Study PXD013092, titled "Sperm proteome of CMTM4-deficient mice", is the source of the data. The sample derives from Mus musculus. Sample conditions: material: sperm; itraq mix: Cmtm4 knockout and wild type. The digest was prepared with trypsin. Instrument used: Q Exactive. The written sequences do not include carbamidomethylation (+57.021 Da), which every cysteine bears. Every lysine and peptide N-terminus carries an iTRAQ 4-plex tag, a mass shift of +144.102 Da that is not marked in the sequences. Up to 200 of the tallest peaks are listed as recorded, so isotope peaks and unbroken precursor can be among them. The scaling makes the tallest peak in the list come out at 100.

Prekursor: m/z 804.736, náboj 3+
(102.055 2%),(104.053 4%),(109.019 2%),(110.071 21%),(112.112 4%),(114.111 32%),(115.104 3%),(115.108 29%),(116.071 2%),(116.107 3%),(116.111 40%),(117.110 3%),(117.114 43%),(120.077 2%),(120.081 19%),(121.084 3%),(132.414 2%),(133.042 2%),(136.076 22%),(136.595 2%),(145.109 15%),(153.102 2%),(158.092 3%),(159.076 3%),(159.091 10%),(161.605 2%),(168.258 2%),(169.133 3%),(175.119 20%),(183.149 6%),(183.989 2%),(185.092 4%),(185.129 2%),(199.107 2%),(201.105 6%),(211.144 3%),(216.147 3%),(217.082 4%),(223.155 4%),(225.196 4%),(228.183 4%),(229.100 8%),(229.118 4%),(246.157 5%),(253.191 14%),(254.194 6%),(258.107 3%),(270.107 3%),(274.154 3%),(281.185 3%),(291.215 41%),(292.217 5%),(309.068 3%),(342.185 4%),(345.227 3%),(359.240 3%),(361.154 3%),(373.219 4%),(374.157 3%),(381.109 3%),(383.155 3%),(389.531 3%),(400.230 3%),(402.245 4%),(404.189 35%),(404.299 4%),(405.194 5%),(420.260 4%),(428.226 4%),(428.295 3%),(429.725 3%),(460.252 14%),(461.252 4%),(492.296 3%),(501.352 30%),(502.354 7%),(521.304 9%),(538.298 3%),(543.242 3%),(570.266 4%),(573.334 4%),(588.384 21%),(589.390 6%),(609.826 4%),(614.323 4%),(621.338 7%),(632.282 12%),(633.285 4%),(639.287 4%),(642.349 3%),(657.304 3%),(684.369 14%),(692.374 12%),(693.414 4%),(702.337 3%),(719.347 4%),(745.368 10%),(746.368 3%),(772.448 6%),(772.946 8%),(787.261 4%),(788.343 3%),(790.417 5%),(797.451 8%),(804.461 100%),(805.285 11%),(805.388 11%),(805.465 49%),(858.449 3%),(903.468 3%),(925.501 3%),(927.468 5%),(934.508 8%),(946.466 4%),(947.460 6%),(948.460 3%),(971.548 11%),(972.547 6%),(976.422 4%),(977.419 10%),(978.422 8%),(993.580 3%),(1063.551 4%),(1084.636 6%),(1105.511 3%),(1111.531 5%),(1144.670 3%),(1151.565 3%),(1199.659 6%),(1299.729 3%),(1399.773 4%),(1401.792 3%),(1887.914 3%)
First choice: SGDPMILSCLMEHLYTEK (confident, 99%)
Modifications: only the fixed ones | Chemical formula: C99[13C]6H170N24[15N]2O32S3 | Calculated mass: 2411.1779 Da | Matched intensity: 38% | Source protein: Golgi apparatus protein 1 (Glg1, Q61543) | Organism: Mus musculus | Observed mass: 2411.186 Da | Order not shown by the fragments: S1-D3, P4-M5, S8-C9, L10-M11
Peaks accounted for:
m/z 117.114: tag reporter
m/z 291.215: y_1
m/z 116.111: tag reporter
m/z 404.189: b_3
m/z 114.111: tag reporter
m/z 115.108: tag reporter
m/z 136.076: immonium Y
m/z 110.071: immonium H
m/z 145.109: cleaved tag
m/z 684.369: y_4
m/z 632.282: b_5
m/z 745.368: b_6
m/z 521.304: y_3
m/z 797.451: y_5
m/z 934.508: y_6
m/z 927.468: b_8-H2O
m/z 405.194: b_3 M+1
m/z 292.217: y_1 M+1
m/z 1063.551: y_7
m/z 420.260: y_2
m/z 402.245: y_2-H2O
m/z 633.285: b_5 M+1
m/z 104.053: immonium M
m/z 342.185: int(PMI)
m/z 1105.511: b_9
m/z 858.449: b_7
m/z 361.154: int(LSC)
m/z 746.368: b_6 M+1
m/z 117.110: tag reporter
m/z 115.104: tag reporter
m/z 270.107: int(GDP)
m/z 116.107: tag reporter
m/z 133.042: immonium C(cam)
m/z 102.055: immonium E